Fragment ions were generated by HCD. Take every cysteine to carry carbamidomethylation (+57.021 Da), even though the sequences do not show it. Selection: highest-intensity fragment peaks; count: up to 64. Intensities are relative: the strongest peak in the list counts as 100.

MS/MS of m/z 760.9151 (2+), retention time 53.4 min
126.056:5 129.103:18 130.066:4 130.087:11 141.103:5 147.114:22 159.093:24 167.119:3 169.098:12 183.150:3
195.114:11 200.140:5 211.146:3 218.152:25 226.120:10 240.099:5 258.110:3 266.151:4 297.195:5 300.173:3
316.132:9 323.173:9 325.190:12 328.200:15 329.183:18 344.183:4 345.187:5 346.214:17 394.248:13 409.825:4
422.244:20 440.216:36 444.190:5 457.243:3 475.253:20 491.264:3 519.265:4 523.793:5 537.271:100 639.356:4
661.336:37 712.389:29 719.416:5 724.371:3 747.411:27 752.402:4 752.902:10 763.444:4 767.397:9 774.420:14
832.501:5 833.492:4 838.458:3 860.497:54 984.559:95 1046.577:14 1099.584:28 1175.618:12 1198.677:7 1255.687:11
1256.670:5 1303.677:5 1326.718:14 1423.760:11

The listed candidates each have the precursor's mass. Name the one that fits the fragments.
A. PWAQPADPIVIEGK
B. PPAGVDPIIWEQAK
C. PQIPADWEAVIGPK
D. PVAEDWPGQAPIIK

B
Per candidate, the matched b and y ions number 3 for A, 22 for B, 4 for C and 3 for D.

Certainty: firm, 99%
Ions assigned:
537.271 b6
984.559 y8
860.497 b9
661.336 y5
440.216 int(PAGVD)
712.389 y13^2
1099.584 y9
747.411 b8
218.152 y2
159.093 W immonium
147.114 y1
422.244 b5
475.253 y4
329.183 y3-17
129.103 y1-18
346.214 y3
328.200 y3-18
1326.718 y12
1046.577 b10
774.420 y6
394.248 a5
1175.618 b11
325.190 int(PAGV)
169.098 int(PA)
1255.687 y11
130.087 y1-17
195.114 b2
1423.760 y13
226.120 int(PAG)
323.173 b4
316.132 int(WE)
719.416 a8
444.190 int(WEQ)
240.099 int(EQ-18)
1303.677 b12
141.103 int(PA-28)
200.140 y2-18
832.501 a9
266.151 b3
752.402 p-17^2
639.356 int(PIIWE)
519.265 b6-18
300.173 int(IW)
457.243 y4-18
167.119 a2
183.150 int(PI-28)
211.146 int(PI)
258.110 int(EQ)